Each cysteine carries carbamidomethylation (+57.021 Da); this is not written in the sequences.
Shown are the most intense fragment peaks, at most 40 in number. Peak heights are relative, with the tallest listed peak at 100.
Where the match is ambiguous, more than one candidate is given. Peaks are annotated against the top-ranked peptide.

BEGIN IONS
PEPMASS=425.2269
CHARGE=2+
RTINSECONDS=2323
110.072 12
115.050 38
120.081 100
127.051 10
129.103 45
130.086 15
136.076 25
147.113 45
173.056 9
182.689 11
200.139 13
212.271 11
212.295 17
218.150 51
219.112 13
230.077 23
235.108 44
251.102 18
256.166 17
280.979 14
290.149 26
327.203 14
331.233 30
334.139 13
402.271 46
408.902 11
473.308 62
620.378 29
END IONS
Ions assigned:
mz,ion
115.050,b2+
120.081,immonium F
129.103,y1-H2O+
130.086,y1-NH3+
147.113,y1+
173.056,int. GD
200.139,y2-H2O+
218.150,y2+
219.112,int. FA
230.077,b3+
256.166,int. AAL
290.149,int. FAA
327.203,int. AALA
331.233,y3+
334.139,int. DFA
402.271,y4+
473.308,y5+
620.378,y6+
Peptide matches:
#1 GGDFAALAK | 0.99
PTMs: none
Chemical formula: C38H60N10O12
Monoisotopic mass: 848.4392 Da
Intensity explained: 77%
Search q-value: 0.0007
Protein: Periplasmic chaperone PpiD (ppiD, P0ADY1)
Residues: 292-300
Protein's organism: Escherichia coli
Observed mass: 848.439 Da
Order taken from the database: none

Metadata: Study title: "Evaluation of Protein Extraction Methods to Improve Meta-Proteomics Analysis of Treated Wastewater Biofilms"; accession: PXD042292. Protease: trypsin. What were the spectra measured on? Q Exactive HF.